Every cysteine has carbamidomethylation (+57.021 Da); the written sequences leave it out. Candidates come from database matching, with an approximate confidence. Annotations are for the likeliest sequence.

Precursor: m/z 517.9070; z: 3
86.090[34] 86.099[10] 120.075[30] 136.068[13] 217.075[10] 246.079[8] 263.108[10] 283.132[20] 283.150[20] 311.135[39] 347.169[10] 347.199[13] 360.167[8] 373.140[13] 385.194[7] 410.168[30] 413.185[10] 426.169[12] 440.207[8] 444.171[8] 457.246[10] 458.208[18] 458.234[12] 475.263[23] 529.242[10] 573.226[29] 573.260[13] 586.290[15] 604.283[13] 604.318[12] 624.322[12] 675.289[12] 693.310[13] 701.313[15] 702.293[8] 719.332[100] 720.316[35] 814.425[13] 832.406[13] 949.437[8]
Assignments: 347.199 y3 | 604.283 y5 | 719.332 y6 | 360.167 y6²⁺ | 832.406 y7 | 311.135 b2 | 458.208 b3 | 573.226 b4 | 720.316 b5 | 457.246 y4-H2O | 586.290 y5-H2O | 701.313 y6-H2O | 702.293 b5-H2O | 444.171 internal DEQA | 86.099 imm L/I
Candidates:
1) YFFDFLDEQAEK, probability 99%
Elemental formula: C74H98N14O23; Theoretical neutral mass: 1550.6929 Da; Error: +4.0 ppm; Explained intensity: 48%; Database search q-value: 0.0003; Protein's organism: Homo sapiens; Observed mass: 1550.699 Da; Stretches of unproven order: Y1-F2, E8-Q9, A10-K12

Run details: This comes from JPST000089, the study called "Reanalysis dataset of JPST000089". The origin of the sample is Homo sapiens. Sample conditions: strain: TIG-120; material: dermal fibroblast cells. The protease used was trypsin. Tandem mass spectra were obtained on TripleTOF 5600.